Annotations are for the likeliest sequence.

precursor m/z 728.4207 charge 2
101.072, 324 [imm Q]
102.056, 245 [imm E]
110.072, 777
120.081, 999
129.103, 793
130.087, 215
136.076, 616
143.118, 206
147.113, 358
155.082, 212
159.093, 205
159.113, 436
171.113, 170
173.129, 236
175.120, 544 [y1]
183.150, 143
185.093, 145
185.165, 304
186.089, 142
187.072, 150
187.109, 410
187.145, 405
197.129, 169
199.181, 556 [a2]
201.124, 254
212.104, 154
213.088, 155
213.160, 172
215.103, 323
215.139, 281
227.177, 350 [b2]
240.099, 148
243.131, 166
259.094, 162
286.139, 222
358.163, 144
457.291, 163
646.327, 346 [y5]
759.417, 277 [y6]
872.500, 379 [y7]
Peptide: LLEEVLLNQQTR
Confidence: highly likely
Matched intensity: 24%
Backbone bonds with an ion: 5 of 11
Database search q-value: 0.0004
Taxon: Cavia porcellus
Measured neutral mass: 1454.827 Da

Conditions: Organisms in this study: Rattus norvegicus and Cavia porcellus. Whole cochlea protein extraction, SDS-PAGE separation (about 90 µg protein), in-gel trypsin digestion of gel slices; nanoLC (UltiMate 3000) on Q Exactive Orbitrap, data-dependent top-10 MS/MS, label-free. For digestion, trypsin was used. The measurements used Q Exactive as the mass spectrometer and HCD for fragmentation.